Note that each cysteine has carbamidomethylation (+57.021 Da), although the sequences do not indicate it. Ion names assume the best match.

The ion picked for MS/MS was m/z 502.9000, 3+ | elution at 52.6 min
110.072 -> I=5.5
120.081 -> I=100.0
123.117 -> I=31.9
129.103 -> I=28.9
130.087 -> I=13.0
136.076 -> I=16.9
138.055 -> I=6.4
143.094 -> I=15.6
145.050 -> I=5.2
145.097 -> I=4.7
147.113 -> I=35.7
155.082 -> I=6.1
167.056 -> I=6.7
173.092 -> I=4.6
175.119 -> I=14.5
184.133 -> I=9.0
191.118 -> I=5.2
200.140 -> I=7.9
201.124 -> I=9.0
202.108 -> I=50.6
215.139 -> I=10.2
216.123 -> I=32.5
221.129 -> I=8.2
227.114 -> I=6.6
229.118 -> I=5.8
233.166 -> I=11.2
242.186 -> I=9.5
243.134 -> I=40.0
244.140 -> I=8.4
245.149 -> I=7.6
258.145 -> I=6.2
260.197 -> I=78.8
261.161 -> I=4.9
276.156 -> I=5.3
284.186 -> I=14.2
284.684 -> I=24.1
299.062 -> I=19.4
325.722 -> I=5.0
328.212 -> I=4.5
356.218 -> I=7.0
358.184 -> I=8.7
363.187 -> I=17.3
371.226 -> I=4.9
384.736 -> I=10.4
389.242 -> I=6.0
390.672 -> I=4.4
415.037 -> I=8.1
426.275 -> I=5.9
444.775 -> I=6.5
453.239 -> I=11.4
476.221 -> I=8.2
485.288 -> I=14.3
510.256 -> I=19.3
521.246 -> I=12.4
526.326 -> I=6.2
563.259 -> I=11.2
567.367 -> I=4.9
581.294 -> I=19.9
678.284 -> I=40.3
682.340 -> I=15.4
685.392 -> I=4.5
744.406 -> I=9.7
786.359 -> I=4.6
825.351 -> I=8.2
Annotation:
147.113  y1 +K
276.156  y2 +E
363.187  y3 +S
510.256  y4 +F
581.294  y5 +A
682.340  y6 +T
244.140  b2 +SR
563.259  b5 +FGD
678.284  b6 +D
825.351  b7 +F
129.103  y1-H2O
130.087  y1-NH3
258.145  y2-H2O
173.092  y3-H2O++
227.114  b2-NH3
120.081  F immonium
Proposed sequence: SRFGDDFTAFSEK
ID confidence: 0.99
Could also be: n/a
Mods: none
Theoretical neutral mass: 1505.6787 Da
Share of listed intensity explained: 36%
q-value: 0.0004
Protein: Lipase (Esi_0167_0014, D8LGE2)
Position in protein: 107-119
Measured neutral mass: 1505.678 Da
Residues whose order the peaks leave open: S1-R2, F3-D5

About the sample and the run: The biological material was derived from Ectocarpus siliculosus. Protease used: trypsin. The instrument in this experiment was Q Exactive HF-X; ions were fragmented by HCD.